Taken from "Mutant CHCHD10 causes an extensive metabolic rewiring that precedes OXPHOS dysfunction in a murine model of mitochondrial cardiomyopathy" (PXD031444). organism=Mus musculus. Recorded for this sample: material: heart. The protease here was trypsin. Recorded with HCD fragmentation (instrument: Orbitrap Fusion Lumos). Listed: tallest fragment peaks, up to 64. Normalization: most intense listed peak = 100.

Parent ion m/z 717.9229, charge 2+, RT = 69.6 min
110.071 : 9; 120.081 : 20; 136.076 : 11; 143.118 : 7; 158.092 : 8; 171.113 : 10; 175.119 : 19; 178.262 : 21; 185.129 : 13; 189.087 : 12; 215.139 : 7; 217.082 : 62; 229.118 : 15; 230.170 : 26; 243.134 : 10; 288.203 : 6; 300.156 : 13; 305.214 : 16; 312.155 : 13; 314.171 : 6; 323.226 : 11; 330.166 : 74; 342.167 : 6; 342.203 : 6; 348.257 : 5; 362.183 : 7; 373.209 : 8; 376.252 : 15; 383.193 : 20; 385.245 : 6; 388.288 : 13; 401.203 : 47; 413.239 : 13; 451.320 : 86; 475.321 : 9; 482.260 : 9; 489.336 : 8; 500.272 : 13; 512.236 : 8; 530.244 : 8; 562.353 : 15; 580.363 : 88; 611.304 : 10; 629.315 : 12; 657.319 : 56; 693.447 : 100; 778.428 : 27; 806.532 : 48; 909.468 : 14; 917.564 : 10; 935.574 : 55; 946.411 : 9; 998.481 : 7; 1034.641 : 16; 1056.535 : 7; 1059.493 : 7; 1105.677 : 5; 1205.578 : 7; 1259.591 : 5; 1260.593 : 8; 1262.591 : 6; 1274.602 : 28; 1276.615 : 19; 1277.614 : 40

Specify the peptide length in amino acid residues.
Number of residues: 10.

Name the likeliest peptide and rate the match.
SELAVEILEK(+304.21)
Confidence in the match: confident, 99%
Other contenders: nothing close

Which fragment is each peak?
143.118 int. AV-28; 171.113 int. AV; 185.129 int. LA; 189.087 a2; 215.139 int. EL-28; 217.082 b2; 229.118 int. VE; 243.134 int. EL; 300.156 int. AVE; 305.214 intact tag; 312.155 b3-18; 314.171 int. ELA; 330.166 b3; 342.203 int. VEI; 373.209 a4; 383.193 b4-18; 401.203 b4; 413.239 int. ELAV; 451.320 y1; 482.260 b5-18; 500.272 b5; 562.353 y2-18; 580.363 y2; 611.304 b6-18; 629.315 b6; 693.447 y3; 806.532 y4; 917.564 y5-18; 935.574 y5; 1034.641 y6; 1105.677 y7

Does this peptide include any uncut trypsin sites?
None.

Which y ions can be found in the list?
y1, y2, y3, y4, y5, y6 and y7.